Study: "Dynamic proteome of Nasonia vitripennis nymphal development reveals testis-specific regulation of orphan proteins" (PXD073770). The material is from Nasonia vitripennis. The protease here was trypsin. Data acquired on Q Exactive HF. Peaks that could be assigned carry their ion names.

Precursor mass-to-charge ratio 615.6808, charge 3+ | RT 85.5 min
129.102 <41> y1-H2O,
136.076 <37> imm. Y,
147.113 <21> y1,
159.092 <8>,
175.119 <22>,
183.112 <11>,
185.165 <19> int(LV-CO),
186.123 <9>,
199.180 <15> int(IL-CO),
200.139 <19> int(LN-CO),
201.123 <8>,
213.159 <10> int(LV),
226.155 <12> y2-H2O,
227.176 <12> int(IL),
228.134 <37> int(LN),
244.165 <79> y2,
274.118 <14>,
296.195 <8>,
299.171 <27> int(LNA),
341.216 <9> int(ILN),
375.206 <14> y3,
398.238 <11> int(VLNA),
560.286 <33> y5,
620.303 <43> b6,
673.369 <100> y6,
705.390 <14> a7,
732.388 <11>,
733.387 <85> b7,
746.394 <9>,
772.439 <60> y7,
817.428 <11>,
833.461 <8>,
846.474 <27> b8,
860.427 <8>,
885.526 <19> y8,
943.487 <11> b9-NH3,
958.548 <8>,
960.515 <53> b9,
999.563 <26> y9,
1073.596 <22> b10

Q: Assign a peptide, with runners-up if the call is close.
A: KYGEAAILNLVLNAMPK
Match confidence: high